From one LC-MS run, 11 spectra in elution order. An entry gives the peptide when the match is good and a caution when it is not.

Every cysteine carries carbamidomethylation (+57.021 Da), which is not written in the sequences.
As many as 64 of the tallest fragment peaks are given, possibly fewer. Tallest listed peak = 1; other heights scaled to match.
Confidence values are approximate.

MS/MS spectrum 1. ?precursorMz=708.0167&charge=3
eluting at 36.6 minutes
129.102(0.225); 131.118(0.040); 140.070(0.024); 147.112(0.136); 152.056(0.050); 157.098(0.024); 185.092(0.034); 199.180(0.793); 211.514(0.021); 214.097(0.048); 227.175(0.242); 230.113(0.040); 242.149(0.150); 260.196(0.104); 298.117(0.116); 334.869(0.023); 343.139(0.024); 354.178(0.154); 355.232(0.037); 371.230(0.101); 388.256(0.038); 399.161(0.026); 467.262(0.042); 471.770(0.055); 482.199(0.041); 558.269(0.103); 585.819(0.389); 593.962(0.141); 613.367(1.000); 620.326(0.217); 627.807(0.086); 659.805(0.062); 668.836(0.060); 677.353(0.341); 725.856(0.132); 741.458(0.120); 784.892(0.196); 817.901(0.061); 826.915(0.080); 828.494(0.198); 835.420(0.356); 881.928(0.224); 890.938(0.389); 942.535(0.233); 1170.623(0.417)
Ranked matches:
#1 LLQTTNNS[Phospho]PMNSKPQQIK, probability 98%
Mass error: -0.3 ppm | Species: Homo sapiens | Neutral mass: 2121.028 Da
Fragment assignments: 129.102 y1-H2O; 147.112 y1; 199.180 a2; 227.175 b2; 230.113 int QT; 242.149 int LQ; 260.196 y2; 354.178 int PQQ; 355.232 b3; 371.230 y6²⁺; 388.256 y3; 467.262 int PQQI; 471.770 y8²⁺; 558.269 int PMNSK; 585.819 y10²⁺; 613.367 y5; 620.326 y11-H3PO4²⁺; 677.353 y12-H3PO4²⁺; 741.458 y6; 784.892 y14-H3PO4²⁺; 828.494 y7; 835.420 y15-H3PO4²⁺; 942.535 y8; 1170.623 y10

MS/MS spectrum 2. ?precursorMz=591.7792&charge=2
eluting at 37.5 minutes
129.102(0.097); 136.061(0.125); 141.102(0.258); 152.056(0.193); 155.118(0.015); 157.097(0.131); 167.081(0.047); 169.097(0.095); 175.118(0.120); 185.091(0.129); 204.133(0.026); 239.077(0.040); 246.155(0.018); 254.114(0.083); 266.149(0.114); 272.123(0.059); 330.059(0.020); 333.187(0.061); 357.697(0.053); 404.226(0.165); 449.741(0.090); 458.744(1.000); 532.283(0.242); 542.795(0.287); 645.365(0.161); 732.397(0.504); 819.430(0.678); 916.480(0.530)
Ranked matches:
#1 S[Phospho]VPSSLQASAR, probability 99%
Mass error: -0.3 ppm | Species: Homo sapiens | Neutral mass: 1181.544 Da
Fragment assignments: 157.097 int PS-CO; 167.081 int PS-H2O; 169.097 b2-H3PO4; 175.118 y1; 185.091 int PS; 239.077 a2; 246.155 y2; 254.114 int PSS-H2O; 266.149 b3-H3PO4; 272.123 int PSS; 333.187 y3; 357.697 y7-H2O²⁺; 404.226 y4; 449.741 y9-H2O²⁺; 458.744 y9²⁺; 532.283 y5; 645.365 y6; 732.397 y7; 819.430 y8; 916.480 y9

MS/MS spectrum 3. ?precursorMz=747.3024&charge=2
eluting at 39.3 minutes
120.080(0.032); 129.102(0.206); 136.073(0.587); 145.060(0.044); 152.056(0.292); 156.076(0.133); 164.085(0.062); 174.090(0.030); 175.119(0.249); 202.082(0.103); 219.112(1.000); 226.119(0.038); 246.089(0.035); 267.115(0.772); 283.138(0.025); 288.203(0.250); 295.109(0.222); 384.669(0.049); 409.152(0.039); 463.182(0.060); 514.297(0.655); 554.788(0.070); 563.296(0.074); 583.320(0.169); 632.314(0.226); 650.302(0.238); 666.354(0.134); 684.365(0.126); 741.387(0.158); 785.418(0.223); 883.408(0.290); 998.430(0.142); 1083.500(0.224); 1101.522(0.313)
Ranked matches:
#1 YMNSDTTS[Phospho]PELR, probability 98%
Mass error: -0.2 ppm | Species: Homo sapiens | Neutral mass: 1492.590 Da
Fragment assignments: 136.073 Imm-Y; 175.119 y1; 202.082 int NS; 246.089 int MN; 267.115 a2; 288.203 y2; 295.109 b2; 409.152 b3; 514.297 y4; 583.320 y5-H3PO4; 684.365 y6-H3PO4; 785.418 y7-H3PO4; 883.408 y7; 998.430 y8; 1101.522 y10-H3PO4

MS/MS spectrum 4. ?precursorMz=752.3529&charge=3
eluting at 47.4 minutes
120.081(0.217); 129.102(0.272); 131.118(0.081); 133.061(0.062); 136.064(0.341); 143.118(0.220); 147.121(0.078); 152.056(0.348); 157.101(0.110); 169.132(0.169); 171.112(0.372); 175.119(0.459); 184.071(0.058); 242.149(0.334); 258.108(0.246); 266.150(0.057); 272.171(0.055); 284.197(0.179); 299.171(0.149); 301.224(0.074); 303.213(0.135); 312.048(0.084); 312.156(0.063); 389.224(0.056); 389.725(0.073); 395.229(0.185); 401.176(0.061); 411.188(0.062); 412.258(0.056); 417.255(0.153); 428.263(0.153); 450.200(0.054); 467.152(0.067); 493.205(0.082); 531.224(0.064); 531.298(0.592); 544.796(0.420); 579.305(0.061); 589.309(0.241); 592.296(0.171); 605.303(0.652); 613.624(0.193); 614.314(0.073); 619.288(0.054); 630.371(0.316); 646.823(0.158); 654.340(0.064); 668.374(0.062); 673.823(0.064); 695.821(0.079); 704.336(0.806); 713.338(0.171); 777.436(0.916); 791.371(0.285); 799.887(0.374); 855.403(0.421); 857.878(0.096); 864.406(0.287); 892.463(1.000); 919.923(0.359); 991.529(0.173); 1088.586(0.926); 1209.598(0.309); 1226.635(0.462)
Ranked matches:
#1 LGLQEGSNNSS[Phospho]PVDFVNNKR, probability 90%
Mass error: -0.5 ppm | Species: Homo sapiens | Neutral mass: 2254.037 Da
Fragment assignments: 120.081 Imm-F; 143.118 a2; 171.112 b2; 175.119 y1; 242.149 int LQ; 258.108 int QE; 266.150 y4²⁺; 284.197 b3; 299.171 int GLQ; 303.213 y2; 312.156 int PVD; 389.224 y6²⁺; 395.229 b4-NH3; 412.258 b4; 417.255 y3; 531.298 y4; 544.796 y9²⁺; 579.305 y10-H3PO4²⁺; 619.288 y10-H2O²⁺; 630.371 y5; 777.436 y6; 857.878 y15²⁺; 892.463 y7; 991.529 y8; 1088.586 y9

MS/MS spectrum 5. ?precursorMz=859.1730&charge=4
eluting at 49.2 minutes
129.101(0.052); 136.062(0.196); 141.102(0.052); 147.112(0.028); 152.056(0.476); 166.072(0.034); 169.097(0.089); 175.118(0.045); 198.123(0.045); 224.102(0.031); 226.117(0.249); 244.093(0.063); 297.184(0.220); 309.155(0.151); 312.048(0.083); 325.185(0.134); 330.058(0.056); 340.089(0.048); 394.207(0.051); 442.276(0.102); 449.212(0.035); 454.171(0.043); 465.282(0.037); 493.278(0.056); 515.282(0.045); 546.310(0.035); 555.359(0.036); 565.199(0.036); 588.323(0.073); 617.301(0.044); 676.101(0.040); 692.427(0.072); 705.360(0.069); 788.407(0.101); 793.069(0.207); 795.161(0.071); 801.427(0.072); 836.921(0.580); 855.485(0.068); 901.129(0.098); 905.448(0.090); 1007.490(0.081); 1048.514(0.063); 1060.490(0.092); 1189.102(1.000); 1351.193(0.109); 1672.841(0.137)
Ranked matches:
#1 AST[Phospho]PQPAPAGVPALASQHPPEEEVHYHLPVAR, probability 55%
#2 AS[Phospho]TPQPAPAGVPALASQHPPEEEVHYHLPVAR, probability 35%
Too few site-determining ions to place the modification firmly.
Species: Homo sapiens | Neutral mass: 3432.663 Da
Fragment assignments (first sequence): 141.102 int PA-CO; 169.097 int PA; 175.118 y1; 198.123 int PQ-CO; 226.117 int PQ; 325.185 int PAGV; 340.089 b3; 394.207 int PQPA; 442.276 y4; 493.278 int PAPAGV; 546.310 y9²⁺; 555.359 y5; 565.199 b5; 793.069 y21³⁺; 836.921 y14²⁺; 855.485 y7; 901.129 y25³⁺; 905.448 y15²⁺; 1048.514 y18²⁺; 1189.102 y21²⁺; 1351.193 y25²⁺; 1672.841 y14

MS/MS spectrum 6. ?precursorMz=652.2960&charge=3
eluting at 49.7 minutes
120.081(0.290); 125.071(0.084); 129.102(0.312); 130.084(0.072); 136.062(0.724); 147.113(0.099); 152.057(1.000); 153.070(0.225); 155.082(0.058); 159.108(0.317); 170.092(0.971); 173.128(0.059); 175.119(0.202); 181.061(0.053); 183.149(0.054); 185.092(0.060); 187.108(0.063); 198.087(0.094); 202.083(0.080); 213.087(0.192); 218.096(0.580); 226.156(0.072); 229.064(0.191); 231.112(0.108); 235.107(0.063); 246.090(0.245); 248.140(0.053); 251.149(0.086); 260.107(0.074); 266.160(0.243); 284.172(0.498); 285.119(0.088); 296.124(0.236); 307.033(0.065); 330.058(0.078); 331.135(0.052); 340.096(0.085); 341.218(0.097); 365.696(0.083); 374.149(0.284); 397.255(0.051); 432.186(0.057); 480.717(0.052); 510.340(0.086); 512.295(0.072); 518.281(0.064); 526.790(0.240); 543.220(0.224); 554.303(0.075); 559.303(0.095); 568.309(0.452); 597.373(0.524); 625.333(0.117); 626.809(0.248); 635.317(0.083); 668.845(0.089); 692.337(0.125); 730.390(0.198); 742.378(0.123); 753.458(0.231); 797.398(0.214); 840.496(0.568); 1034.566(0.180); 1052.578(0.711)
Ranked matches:
#1 NMQFSNT[Phospho]PDSGVSLLHK, probability 98%
Mass error: +0.3 ppm | Species: Homo sapiens | Neutral mass: 1953.866 Da
Fragment assignments: 120.081 Imm-F; 129.102 y1-H2O; 130.084 y1-NH3; 147.113 y1; 185.092 int PD-CO; 187.108 int VS; 202.083 int SN; 213.087 int PD; 218.096 a2; 229.064 b2-NH3; 235.107 int FS; 246.090 b2; 251.149 int LH; 260.107 int MQ; 266.160 y2-H2O; 284.172 y2; 374.149 b3; 397.255 y3; 510.340 y4; 518.281 y10-NH3²⁺; 526.790 y10²⁺; 568.309 y11-H3PO4²⁺; 597.373 y5; 625.333 y12-H3PO4²⁺; 668.845 y13-H3PO4²⁺; 742.378 y14-H3PO4²⁺; 753.458 y7; 840.496 y8; 1034.566 y10-H2O; 1052.578 y10

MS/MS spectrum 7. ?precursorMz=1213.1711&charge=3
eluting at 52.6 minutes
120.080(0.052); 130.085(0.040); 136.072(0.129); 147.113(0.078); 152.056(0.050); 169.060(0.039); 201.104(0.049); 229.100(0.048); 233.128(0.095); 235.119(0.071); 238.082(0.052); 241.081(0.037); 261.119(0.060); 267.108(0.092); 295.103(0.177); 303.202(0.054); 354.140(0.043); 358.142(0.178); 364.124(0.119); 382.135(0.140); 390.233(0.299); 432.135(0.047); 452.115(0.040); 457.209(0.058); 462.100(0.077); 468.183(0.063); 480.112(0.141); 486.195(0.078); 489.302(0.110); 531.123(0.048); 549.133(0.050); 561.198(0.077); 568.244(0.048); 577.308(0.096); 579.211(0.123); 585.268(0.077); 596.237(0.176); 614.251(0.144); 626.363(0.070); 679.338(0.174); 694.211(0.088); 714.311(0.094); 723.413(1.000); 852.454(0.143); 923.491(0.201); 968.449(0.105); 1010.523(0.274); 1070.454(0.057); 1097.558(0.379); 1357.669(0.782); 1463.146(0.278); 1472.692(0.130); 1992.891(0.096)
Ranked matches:
#1 QGS[Phospho]GSSQPMEVQEGYGFGSGDDPYSSAEPHVSGVK, probability 60%
#2 QGSGS[Phospho]SQPMEVQEGYGFGSGDDPYSSAEPHVSGVK, probability 30%
#3 QGSGSS[Phospho]QPMEVQEGYGFGSGDDPYSSAEPHVSGVK, probability 5%
Too few site-determining ions to place the modification firmly.
Species: Homo sapiens | Neutral mass: 3636.491 Da
Fragment assignments (first sequence): 120.080 Imm-F; 130.085 y1-NH3; 147.113 y1; 169.060 b2-NH3; 201.104 int PM-CO; 229.100 int PM; 235.119 int PH; 303.202 y3; 358.142 int PME; 390.233 y4; 457.209 int PMEV; 480.112 b5-NH3; 486.195 b6-H3PO4; 489.302 y5; 577.308 int PHVSGV; 585.268 int PMEVQ; 614.251 b7-H3PO4; 626.363 y6; 679.338 y13²⁺; 694.211 b7-H2O; 714.311 int PMEVQE; 723.413 y7; 852.454 y8; 923.491 y9; 1010.523 y10; 1070.454 b11-H3PO4; 1097.558 y11; 1357.669 y13; 1472.692 y14; 1992.891 y20

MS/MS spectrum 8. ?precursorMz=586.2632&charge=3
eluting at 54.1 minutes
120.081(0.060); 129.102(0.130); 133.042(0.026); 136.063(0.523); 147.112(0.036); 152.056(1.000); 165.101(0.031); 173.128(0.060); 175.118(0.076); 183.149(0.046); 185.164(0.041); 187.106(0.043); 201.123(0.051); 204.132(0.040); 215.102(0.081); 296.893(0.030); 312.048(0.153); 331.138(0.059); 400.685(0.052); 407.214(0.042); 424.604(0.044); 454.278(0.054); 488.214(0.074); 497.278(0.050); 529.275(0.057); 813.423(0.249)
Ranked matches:
#1 IPAS[Phospho]QTS[Phospho]VPFDHLGK, probability 45%
#2 IPASQT[Phospho]S[Phospho]VPFDHLGK, probability 25%
#3 IPAS[Phospho]QT[Phospho]SVPFDHLGK, probability 20%
Too few site-determining ions to place the modification firmly.
Species: Homo sapiens | Neutral mass: 1755.768 Da
Fragment assignments (first sequence): 120.081 Imm-F; 129.102 y1-H2O; 147.112 y1; 183.149 a2; 187.106 y2-NH3; 204.132 y2; 407.214 y7²⁺; 454.278 y4; 813.423 y7

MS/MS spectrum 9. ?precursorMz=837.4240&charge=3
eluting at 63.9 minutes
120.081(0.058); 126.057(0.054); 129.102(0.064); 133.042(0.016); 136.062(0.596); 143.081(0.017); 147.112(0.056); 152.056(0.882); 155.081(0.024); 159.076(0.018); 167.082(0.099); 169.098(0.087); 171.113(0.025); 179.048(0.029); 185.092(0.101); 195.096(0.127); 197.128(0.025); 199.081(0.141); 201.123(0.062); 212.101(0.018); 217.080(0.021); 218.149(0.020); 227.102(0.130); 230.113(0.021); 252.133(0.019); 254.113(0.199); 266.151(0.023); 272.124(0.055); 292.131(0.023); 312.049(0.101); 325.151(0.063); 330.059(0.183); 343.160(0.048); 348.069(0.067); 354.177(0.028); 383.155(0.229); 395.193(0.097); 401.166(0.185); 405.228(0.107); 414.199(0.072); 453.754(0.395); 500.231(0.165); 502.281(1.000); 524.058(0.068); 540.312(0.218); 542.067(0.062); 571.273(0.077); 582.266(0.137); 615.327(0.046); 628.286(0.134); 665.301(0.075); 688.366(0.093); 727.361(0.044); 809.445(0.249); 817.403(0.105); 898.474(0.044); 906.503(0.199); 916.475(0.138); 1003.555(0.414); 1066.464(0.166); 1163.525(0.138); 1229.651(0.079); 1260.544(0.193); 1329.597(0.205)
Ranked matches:
#1 TVSFS[Phospho]AIEVVPAPEPPPATPPQAK, probability 50%
#2 TVS[Phospho]FSAIEVVPAPEPPPATPPQAK, probability 30%
#3 T[Phospho]VSFSAIEVVPAPEPPPATPPQAK, probability 10%
Too few site-determining ions to place the modification firmly.
Species: Homo sapiens | Neutral mass: 2509.250 Da
Fragment assignments (first sequence): 120.081 Imm-F; 129.102 y1-H2O; 147.112 y1; 201.123 b2; 218.149 y2; 266.151 int PAP; 395.193 int PAPE; 405.228 y8²⁺; 453.754 y9²⁺; 502.281 y10²⁺; 540.312 y5; 615.327 y12²⁺; 688.366 b7-H3PO4; 809.445 y8; 817.403 b8-H3PO4; 906.503 y9; 916.475 b9-H3PO4; 1003.555 y10; 1229.651 y12

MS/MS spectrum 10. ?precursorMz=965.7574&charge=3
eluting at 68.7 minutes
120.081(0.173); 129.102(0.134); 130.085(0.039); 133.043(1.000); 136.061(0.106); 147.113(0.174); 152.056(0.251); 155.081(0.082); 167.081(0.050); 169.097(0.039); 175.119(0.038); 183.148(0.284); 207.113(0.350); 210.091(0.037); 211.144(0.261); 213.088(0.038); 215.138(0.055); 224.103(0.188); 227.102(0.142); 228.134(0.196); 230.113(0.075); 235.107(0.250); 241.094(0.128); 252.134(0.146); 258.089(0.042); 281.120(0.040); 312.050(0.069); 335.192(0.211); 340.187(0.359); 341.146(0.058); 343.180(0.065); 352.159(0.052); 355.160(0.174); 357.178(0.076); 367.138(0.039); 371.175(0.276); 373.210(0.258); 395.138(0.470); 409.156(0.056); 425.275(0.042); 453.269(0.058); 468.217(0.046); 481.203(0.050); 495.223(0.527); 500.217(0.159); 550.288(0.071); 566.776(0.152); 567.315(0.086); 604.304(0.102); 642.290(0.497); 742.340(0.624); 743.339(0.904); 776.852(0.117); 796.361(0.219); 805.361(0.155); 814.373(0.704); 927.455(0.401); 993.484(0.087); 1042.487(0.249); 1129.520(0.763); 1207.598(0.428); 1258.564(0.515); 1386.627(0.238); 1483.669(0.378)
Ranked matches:
#1 SFCPIELNINGS[Phospho]PGAESDLATFCTSK, probability 99%
Mass error: -0.0 ppm | Species: Homo sapiens | Neutral mass: 2894.250 Da
Fragment assignments: 120.081 Imm-F; 129.102 y1-H2O; 130.085 y1-NH3; 133.043 Imm-C(cam); 147.113 y1; 155.081 int PG; 183.148 int PI-CO; 207.113 a2; 211.144 int PI; 228.134 int LN; 235.107 b2; 258.089 int CP; 335.192 y3; 340.187 int PIE; 355.160 int PGAE; 357.178 int ELN; 371.175 int CPI; 395.138 b3; 409.156 int TFC; 453.269 int PIEL; 495.223 y4; 500.217 int CPIE; 567.315 int PIELN; 642.290 y5; 742.340 y14²⁺; 743.339 y6; 776.852 y15-H3PO4²⁺; 796.361 y7-H2O; 805.361 y16-H3PO4²⁺; 814.373 y7; 927.455 y8; 1042.487 y9; 1129.520 y10; 1258.564 y11; 1386.627 y13; 1483.669 y14

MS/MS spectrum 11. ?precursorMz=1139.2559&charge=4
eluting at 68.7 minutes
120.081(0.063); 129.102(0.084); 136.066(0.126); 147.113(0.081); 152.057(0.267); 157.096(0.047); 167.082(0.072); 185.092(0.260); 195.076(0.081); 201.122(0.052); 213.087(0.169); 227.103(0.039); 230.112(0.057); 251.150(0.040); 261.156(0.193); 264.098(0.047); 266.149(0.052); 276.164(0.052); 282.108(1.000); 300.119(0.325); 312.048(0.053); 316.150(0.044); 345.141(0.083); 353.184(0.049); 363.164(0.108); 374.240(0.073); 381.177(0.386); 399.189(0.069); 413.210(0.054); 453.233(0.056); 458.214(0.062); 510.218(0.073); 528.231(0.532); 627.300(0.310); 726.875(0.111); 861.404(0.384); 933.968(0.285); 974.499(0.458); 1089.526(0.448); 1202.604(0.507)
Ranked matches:
#1 DPSVEVTQDLIDES[Phospho]EEERFEEMPETSHLIDLPTCELNK, probability 70%
#2 DPSVEVT[Phospho]QDLIDESEEERFEEMPETSHLIDLPTCELNK, probability 15%
Too few site-determining ions to place the modification firmly.
Species: Homo sapiens | Neutral mass: 4552.994 Da
Fragment assignments (first sequence): 120.081 Imm-F; 129.102 y1-H2O; 147.113 y1; 185.092 a2; 195.076 b2-H2O; 201.122 int VT; 213.087 b2; 227.103 int PE; 230.112 int TQ; 251.150 int HL; 261.156 y2; 282.108 b3-H2O; 300.119 b3; 316.150 int SVE; 345.141 int TQD; 374.240 y3; 381.177 b4-H2O; 399.189 b4; 510.218 b5-H2O; 528.231 b5; 627.300 b6; 726.875 y12²⁺; 933.968 y16²⁺; 974.499 y8; 1089.526 y9; 1202.604 y10

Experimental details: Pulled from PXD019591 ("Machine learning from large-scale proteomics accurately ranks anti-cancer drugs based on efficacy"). Material from Homo sapiens was analysed. Experimental condition: material: cancer cell line. Proteolytic enzyme: trypsin. The measurements were made on Q Exactive Plus.